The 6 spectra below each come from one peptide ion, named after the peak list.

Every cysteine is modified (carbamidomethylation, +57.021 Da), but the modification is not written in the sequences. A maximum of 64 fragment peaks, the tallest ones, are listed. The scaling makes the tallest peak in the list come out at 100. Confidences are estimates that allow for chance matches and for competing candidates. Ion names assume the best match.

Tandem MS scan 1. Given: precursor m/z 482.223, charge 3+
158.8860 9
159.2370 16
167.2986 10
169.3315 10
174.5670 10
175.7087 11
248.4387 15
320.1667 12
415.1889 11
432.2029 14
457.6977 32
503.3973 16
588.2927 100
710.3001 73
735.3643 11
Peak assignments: 432.2029 [y3], 457.6977 [b7²⁺], 588.2927 [y5], 710.3001 [b5], 735.3643 [y6]
Top hit: WRDHDFGVCPR
Probability: 0.90

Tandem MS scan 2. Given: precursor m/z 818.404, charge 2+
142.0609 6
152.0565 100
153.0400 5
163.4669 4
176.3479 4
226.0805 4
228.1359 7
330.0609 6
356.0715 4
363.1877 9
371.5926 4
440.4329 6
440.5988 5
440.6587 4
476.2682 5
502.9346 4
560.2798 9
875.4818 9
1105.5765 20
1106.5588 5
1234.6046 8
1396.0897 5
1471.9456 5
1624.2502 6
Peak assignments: 363.1877 [y3], 476.2682 [y4], 875.4818 [y8], 1105.5765 [y10], 1234.6046 [y11]
Top hit: SSINETETNALISEK
Probability: 0.90

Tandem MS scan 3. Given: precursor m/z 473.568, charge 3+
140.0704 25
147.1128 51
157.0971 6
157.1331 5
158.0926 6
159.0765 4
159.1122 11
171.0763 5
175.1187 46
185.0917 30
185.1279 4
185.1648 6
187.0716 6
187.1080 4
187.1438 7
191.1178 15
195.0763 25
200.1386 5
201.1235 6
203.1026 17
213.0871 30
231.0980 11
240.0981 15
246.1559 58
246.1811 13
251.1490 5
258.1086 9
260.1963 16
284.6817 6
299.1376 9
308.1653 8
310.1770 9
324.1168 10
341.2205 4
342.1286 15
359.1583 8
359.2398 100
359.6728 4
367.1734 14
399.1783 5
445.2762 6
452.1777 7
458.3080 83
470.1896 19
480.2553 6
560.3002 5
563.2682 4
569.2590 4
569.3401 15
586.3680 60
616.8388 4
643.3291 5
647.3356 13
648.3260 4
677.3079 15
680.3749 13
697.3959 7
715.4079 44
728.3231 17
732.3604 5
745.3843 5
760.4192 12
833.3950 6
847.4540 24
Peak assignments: 147.1128 [y1], 213.0871 [b2-NH3], 246.1811 [y2], 367.1734 [b3], 480.2553 [b4], 563.2682 [y5], 643.3291 [b5], 677.3079 [y6]
Top hit: TQHIYVNSDDVK
Probability: 0.90

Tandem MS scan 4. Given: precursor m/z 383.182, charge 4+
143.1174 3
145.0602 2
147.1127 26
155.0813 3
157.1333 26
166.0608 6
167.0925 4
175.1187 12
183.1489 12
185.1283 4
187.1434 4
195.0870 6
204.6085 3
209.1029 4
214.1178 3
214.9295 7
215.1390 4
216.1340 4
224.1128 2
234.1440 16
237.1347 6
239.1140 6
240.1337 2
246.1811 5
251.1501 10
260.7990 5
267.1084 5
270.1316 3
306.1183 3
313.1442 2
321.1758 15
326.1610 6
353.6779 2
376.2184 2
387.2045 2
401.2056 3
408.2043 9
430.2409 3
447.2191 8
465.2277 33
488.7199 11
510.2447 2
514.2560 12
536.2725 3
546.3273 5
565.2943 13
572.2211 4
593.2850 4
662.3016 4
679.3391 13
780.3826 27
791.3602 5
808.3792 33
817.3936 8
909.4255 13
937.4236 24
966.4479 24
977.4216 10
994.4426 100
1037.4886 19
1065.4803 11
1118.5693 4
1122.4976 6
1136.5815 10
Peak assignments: 145.0602 [internal GS], 147.1127 [y1], 204.6085 [y4²⁺], 216.1340 [y2-H2O], 224.1128 [y5-H2O²⁺], 234.1440 [y2], 270.1316 [b6³⁺], 313.1442 [b7³⁺], 321.1758 [y3], 408.2043 [y4], 447.2191 [y5-H2O], 465.2277 [y5], 488.7199 [b8-H2O²⁺], 536.2725 [y6], 565.2943 [b4], 593.2850 [y7], 662.3016 [b5-NH3], 679.3391 [b5], 780.3826 [a6], 791.3602 [b6-NH3], 808.3792 [b6], 909.4255 [a7], 937.4236 [b7], 966.4479 [a8], 977.4216 [b8-NH3], 994.4426 [b8], 1037.4886 [a9], 1065.4803 [b9], 1122.4976 [b10]
Top hit: RHRDNEEGAGSSSK
Probability: 0.99

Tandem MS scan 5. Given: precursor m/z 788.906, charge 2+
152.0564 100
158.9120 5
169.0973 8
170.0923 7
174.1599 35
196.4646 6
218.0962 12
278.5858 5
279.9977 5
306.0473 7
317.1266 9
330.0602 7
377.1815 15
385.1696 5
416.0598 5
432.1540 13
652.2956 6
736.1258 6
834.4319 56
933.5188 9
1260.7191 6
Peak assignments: 218.0962 [a2], 317.1266 [b3], 432.1540 [b4], 834.4319 [y7], 933.5188 [y8]
Top hit: NMADIVVPQEYGIK
Probability: 0.90

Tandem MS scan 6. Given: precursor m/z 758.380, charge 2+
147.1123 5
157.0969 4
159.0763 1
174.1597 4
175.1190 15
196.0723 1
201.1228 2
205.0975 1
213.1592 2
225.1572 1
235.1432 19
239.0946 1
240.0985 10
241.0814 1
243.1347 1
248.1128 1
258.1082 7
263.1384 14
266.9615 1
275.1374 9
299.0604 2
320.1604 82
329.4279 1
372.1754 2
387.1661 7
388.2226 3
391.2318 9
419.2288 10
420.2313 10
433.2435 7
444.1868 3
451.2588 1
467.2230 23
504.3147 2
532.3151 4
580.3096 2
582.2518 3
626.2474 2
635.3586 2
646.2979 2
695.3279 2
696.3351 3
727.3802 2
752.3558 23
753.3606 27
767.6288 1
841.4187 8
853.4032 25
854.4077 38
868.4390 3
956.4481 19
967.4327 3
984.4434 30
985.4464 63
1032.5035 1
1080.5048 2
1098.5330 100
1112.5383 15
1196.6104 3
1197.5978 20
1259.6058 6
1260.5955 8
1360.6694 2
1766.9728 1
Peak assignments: 157.0969 [b2], 175.1190 [y1], 320.1604 [b3], 391.2318 [a4], 419.2288 [b4], 467.2230 [y3], 504.3147 [a5], 532.3151 [b5], 582.2518 [y4], 752.3558 [y6], 853.4032 [y7], 984.4434 [y8], 1080.5048 [y9-NH3]
Top hit: GVYVLMTGLDYER
Probability: 0.99

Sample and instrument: Source species: Caenorhabditis elegans. Enzyme used for proteolysis: trypsin. Acquisition was done on Q Exactive. Note that fragments of known charge are reported as if singly charged.